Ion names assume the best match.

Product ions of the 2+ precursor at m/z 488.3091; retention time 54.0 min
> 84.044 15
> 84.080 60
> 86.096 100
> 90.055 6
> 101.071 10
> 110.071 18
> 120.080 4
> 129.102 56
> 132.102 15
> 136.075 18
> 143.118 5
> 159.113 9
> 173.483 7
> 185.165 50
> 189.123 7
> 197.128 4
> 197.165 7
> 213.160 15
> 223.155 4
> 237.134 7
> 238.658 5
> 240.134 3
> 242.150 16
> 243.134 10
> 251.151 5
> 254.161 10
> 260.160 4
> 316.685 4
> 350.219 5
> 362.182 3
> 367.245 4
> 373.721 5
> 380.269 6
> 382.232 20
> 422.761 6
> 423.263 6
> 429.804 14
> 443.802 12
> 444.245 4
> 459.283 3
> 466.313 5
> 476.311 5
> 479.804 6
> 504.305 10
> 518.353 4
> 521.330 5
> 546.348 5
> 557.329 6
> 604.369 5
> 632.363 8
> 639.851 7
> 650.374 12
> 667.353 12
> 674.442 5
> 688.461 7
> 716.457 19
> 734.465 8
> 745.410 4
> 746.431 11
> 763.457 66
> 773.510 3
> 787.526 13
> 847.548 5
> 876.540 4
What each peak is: 132.102 y1 +L, 260.160 y2 +Q, 763.457 y6, 382.232 y6²⁺, 876.540 y7 +L, 213.160 b2 +VL, 466.313 b4 +PR, 716.457 b6 +LH, 422.761 b7²⁺ +Q, 242.150 y2-H2O, 243.134 y2-NH3, 746.431 y6-NH3, 373.721 y6-NH3²⁺, 350.219 b6-NH3²⁺, 185.165 a2, 688.461 a6, 223.155 LH-CO internal, 251.151 LH internal, 254.161 PR internal, 367.245 LPR internal, 504.305 PRLH internal, 632.363 PRLHQ internal, 84.044 imm(Q-NH3), 86.096 imm(L/I), 101.071 imm(Q), 110.071 imm(H), 423.263 b7²⁺ isotope
Putative peptide: VLPRLHQL (0.95)
Modifications: none; Elemental formula: C45H78N14O10; Monoisotopic mass: 974.6025 Da; Explained intensity: 56%; Backbone bonds with an ion: 5 of 7; Source protein: Probable rRNA-processing protein EBP2 (EBNA1BP2, Q99848); Residues: 119-126; Precursor neutral mass: 974.604 Da

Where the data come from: Taxon: Homo sapiens. Conditions of this sample: run type: fraction series; strain: SK-N-MC expressing HLA-A*02:01; material: cells; health: Ewing sarcoma; treatment: interferon gamma; dose: 100 IU/mL; time: 24 h; extract: HLA class I peptides (bb7.2 immunoprecipitation); fraction: 1. Take into account that no protease digestion was applied to these peptides. Acquisition details: instrument Orbitrap Fusion, fragmentation HCD.